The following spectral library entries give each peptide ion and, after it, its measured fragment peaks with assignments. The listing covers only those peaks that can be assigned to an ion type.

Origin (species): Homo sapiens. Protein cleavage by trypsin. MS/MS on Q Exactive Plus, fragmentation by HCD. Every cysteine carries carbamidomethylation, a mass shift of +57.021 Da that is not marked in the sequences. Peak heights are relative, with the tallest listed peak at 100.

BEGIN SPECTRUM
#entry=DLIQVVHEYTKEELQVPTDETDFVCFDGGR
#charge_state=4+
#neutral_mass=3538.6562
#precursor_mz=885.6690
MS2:
120.081[85](Imm-F) 136.076[8](Imm-Y)
175.119[12](y1) 201.123[11](a2)
229.119[18](b2) 242.150[11](IQ internal)
289.162[55](y3) 314.134[13](PTD internal)
342.204[9](b3) 404.189[21](y4)
443.177[15](PTDE internal) 470.261[9](b4)
551.254[31](y5) 569.337[33](b5)
659.252[38](PTDETD internal) 711.285[100](y6)
810.354[42](y7) 913.467[11](b15++)
934.494[8](b8) 957.431[22](y8)
962.989[8](b16++) 1072.442[13](y9)
1097.550[12](b9) 1173.500[9](y10)
1180.578[9](b10-H2O)
END SPECTRUM
Estimated probability: 0.99

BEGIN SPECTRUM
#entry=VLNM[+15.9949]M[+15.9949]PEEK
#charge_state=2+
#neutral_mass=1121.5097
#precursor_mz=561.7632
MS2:
129.102[43](y1-H2O) 130.087[22](y1-NH3)
147.113[26](y1) 185.165[100](a2)
213.160[31](b2) 258.145[15](y2-H2O)
276.155[15](y2) 502.251[60](y4)
649.291[18](y5) 732.322[14](y6-CH4SO)
796.318[12](y6) 846.367[55](y7-CH4SO)
910.364[31](y7)
END SPECTRUM
Estimated probability: 0.99